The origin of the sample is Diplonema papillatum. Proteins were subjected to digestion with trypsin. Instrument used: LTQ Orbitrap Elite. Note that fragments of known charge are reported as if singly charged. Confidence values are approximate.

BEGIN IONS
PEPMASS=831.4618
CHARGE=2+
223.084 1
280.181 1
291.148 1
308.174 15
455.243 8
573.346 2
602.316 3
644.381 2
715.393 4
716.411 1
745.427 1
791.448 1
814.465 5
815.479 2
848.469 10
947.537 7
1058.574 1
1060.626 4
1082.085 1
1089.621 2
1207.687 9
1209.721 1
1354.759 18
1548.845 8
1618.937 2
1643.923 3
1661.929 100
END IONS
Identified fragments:
- 573.346: y5+
- 644.381: y6+ +A
- 791.448: y7+ +F
- 848.469: y8+ +G
- 947.537: y9+ +V
- 1060.626: y10+ +L
- 1207.687: y11+ +F
- 1354.759: y12+ +F
- 1548.845: y13+ +H[Carbamidomethyl]
- 308.174: b2+ +LH[Carbamidomethyl]
- 455.243: b3+ +F
- 602.316: b4+ +F
- 715.393: b5+ +L
- 814.465: b6+ +V
- 280.181: a2+
- 1661.929: parent+
- 815.479: b6+ isotope
Top hit: LH[Carbamidomethyl]FFLVGFAPLTSR 85%; alternatively [Carbamidomethyl]-LHFFLVGFAPLTSR 5%
The peaks do not settle the modification site.
PTMs: carbamidomethylation on H2 | Elemental formula: C81H120N20O18 | Precursor mass error: +0.1 ppm | Intensity explained: 93% | Bond coverage: 9 of 13 | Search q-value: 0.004 | Precursor neutral mass: 1660.909 Da | Order not shown by the fragments: P10-R14